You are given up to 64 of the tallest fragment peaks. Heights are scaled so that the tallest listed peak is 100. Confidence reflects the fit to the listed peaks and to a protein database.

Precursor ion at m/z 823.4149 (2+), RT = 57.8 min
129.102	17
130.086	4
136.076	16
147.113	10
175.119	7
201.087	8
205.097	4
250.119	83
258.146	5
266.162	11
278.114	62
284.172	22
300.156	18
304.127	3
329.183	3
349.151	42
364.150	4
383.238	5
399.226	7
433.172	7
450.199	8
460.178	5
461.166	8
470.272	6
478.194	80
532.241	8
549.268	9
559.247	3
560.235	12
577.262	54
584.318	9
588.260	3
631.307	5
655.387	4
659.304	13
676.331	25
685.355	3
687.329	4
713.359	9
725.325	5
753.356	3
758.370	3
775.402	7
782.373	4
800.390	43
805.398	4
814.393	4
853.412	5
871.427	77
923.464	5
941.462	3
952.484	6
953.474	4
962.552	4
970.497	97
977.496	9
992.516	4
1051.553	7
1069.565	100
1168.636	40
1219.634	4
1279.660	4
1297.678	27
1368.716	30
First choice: [Carbamidomethyl]-GYAEVVVASENSVHK
Match probability: 60%
Observed mass: 1644.815 Da
Ion assignments:
ion	m/z
y1-H2O	129.102
y1-NH3	130.086
Y immonium	136.076
y1	147.113
int. AE	201.087
a2	250.119
int. VAS	258.146
y2-H2O	266.162
b2	278.114
y2	284.172
int. AEV	300.156
b3	349.151
int. YAE	364.150
y3	383.238
int. AEVV	399.226
a4	450.199
y4	470.272
b4	478.194
a5	549.268
b5-H2O	559.247
b5	577.262
y5	584.318
b6	676.331
y6	713.359
b7	775.402
y7-H2O	782.373
y7	800.390
y8-H2O	853.412
y8	871.427
y9-H2O	952.484
y9-NH3	953.474
y9	970.497
y10-H2O	1051.553
y10	1069.565
y11	1168.636
y12-H2O	1279.660
y12	1297.678
y13	1368.716

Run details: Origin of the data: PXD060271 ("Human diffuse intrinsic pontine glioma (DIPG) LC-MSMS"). The sample material stems from Homo sapiens. Sample details: material: cells; extract: anti-Flag immunoprecipitation. Proteins were subjected to digestion with trypsin. Mass spectrometer: Q Exactive HF. Fragmentation method: HCD.